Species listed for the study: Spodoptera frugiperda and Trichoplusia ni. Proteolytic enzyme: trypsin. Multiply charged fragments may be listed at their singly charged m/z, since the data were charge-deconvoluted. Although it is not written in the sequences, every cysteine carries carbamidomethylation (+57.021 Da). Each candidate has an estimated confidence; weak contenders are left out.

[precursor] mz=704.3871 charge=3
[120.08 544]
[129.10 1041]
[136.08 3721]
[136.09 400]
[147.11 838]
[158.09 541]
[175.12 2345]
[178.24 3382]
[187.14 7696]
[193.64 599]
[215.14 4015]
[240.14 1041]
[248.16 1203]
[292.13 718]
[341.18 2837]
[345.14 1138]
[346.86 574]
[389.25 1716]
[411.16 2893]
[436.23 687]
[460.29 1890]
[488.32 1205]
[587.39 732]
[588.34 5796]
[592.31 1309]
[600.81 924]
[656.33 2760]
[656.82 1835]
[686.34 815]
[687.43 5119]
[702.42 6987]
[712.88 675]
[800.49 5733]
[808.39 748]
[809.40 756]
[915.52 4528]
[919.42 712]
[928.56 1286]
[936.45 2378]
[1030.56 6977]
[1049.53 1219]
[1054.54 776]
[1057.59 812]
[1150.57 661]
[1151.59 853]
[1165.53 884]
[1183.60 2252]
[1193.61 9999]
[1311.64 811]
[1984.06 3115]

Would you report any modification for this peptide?
No modification to report.

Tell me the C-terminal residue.
R = arginine.

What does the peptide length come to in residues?
The peptide is 18 residues long.

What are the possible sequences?
1. KPDRVEISEEQLVQATLR | 0.99

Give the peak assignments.
588.34 y5, 800.49 y7, 341.18 b3, 656.33 b11^2+, 175.12 y1, 1183.60 b10, 460.29 y4, 389.25 y3, 592.31 b10^2+, 928.56 y8, 240.14 b4-H2O^2+, 1057.59 y9, 1311.64 b11, 1054.54 b9, 712.88 b12^2+, 158.09 y1-NH3

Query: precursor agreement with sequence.
theoretical_mz=704.3867; error=+0.6 ppm.

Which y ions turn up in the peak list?
y1, y3, y4, y5, y7, y8 and y9.

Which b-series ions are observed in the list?
b3, b9, b10, b11 and b12.